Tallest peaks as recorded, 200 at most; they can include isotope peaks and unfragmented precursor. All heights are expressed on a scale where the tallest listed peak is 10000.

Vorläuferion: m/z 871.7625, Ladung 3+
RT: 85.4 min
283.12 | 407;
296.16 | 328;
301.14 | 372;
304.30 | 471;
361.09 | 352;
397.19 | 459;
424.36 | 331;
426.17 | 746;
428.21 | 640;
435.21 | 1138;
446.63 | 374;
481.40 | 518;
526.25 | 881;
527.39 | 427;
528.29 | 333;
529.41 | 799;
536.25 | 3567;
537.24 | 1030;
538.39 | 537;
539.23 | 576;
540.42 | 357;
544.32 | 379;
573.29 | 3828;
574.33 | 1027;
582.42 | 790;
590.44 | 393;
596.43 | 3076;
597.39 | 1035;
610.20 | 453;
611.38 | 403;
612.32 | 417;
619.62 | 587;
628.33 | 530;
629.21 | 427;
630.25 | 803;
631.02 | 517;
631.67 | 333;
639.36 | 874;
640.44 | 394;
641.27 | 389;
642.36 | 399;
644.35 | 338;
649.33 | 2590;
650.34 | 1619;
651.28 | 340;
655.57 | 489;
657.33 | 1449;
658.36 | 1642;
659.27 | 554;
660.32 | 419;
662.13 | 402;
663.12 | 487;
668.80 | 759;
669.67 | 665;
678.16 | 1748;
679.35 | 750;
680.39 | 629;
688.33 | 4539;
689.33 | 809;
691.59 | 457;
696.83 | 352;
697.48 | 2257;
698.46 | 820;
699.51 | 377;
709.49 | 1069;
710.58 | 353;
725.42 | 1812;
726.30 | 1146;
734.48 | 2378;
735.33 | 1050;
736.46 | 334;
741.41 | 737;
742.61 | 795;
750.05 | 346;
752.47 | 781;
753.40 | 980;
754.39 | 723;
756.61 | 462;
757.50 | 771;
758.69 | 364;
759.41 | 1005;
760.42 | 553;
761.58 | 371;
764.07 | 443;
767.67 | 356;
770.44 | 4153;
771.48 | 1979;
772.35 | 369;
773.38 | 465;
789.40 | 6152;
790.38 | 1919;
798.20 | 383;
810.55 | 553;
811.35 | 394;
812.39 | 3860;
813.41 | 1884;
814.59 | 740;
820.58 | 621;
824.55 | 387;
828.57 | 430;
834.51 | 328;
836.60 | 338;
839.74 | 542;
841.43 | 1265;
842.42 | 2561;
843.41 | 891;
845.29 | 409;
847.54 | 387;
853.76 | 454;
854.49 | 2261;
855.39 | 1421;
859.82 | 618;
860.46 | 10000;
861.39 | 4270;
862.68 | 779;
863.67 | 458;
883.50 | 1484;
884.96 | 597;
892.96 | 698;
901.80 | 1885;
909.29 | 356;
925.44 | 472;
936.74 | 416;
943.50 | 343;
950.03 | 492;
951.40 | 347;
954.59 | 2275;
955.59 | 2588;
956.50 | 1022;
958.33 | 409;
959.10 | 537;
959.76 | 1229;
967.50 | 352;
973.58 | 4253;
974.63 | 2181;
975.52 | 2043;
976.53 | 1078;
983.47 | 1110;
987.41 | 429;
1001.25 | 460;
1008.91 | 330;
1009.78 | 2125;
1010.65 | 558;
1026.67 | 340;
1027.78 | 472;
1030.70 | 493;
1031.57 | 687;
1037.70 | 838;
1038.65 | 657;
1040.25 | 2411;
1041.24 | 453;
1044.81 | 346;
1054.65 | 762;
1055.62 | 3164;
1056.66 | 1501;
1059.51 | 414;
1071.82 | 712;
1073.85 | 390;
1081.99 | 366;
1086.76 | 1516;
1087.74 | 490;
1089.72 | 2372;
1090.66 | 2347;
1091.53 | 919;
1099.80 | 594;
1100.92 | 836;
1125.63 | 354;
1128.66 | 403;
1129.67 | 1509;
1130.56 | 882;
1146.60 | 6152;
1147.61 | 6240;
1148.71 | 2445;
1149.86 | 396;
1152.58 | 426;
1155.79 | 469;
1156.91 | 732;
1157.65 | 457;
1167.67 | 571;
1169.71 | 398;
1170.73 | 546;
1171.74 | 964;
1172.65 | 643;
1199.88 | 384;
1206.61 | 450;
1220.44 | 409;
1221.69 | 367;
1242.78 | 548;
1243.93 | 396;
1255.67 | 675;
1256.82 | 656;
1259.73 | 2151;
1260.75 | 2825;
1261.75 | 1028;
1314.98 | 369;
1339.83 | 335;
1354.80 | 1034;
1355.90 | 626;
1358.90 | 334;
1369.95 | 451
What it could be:
1. DGKPVVTPSQDMVLGNYYLTMER: 99%
Modified residues: none; Calculated monoisotopic mass: 2612.2615 Da; Bond coverage: 12 of 22; Protein: DNA-directed RNA polymerase subunit beta' (rpoC, A0A7V9Z9X7); Protein's organism: Thermaerobacillus caldiproteolyticus; Neutral mass: 2612.266 Da; Order not fixed by the main ion series: D1-K3, P4-V6, P8-M12, N16-Y17, E22-R23
What each peak is: 301.14 [b3]; 304.30 [y2]; 435.21 [y3]; 536.25 [y4]; 537.24 [y4 M+1]; 596.43 [b6]; 597.39 [b6 M+1]; 649.33 [y5]; 678.16 [b13 2+]; 697.48 [b7]; 698.46 [b7 M+1]; 734.48 [b14 2+]; 812.39 [y6]; 813.41 [y6 M+1]; 983.47 [b18 2+]; 1009.78 [y17 2+ or b10]; 1089.72 [y8]; 1146.60 [y9]; 1255.67 [b12]; 1256.82 [b12 M+1]; 1259.73 [y10]; 1354.80 [b13]; 1355.90 [b13 M+1]

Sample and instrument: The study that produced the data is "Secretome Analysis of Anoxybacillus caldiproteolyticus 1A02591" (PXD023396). Sample species: Thermaerobacillus caldiproteolyticus. Sample details: strain: 1A02591; material: culture supernatant (secretome); medium: casein medium (0.3% casein, 0.2% yeast extract, artificial seawater, pH 7.5); time: 12 h growth at 55°C; extract: TCA/acetone precipitated proteins, trypsin digest; genome: JAEILW000000000. Peptides were produced with trypsin as the protease. Spectra were recorded on LTQ Orbitrap Elite using CID fragmentation. MS2 resolution: low (0.5 m/z tolerance).